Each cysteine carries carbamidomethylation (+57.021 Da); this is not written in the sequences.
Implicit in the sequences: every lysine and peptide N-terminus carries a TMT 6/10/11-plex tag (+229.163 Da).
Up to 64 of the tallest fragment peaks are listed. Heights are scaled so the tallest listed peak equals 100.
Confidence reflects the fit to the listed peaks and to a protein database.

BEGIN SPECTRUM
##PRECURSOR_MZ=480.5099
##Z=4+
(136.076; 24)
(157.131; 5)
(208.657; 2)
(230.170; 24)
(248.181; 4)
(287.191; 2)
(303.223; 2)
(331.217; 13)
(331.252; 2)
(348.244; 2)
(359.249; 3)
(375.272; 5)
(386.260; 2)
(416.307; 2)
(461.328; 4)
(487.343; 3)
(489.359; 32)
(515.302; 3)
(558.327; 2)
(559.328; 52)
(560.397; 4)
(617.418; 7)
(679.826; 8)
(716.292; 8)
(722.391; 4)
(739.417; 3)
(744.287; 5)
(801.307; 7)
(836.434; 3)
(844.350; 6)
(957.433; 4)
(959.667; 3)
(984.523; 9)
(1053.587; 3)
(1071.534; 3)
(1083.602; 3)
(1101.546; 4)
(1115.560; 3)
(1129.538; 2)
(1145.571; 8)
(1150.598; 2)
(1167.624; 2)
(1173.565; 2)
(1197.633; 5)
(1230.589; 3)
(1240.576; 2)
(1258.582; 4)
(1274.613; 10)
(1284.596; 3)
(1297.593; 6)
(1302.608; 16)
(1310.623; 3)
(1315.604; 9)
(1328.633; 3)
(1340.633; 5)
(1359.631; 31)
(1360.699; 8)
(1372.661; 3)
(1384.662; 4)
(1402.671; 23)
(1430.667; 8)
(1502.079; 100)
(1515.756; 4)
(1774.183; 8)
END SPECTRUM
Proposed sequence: TIDYNVSLEGALK with a calcium ion in place of two protons (+37.947 Da); the site is not settled (strong, 90%)
Taxon: Staphylococcus aureus
Precursor neutral mass: 1918.010 Da
What each peak is:
- 489.359: y2
- 560.397: y3
- 617.418: y4
- 984.523: y7
- 1083.602: y8
- 1197.633: y9
- 1360.699: y10
- 331.217: b1
- 559.328: b3
- 722.391: b4
- 836.434: b5
- 1302.608: b9
- 1359.631: b10
- 1430.667: b11
- 359.249: y1-NH3
- 1284.596: b9-H2O
- 303.223: a1
- 416.307: a2
- 1274.613: a9
- 1402.671: a11
- 136.076: imm. Y
- 230.170: tag ion

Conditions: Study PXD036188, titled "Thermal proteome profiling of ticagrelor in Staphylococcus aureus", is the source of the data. Sample species: Staphylococcus aureus. Recorded for this sample: tmt mix: ticagrelor doses and temperatures (2D thermal proteome profiling). The peptides come from proteins digested with trypsin. Source instrument: Q Exactive.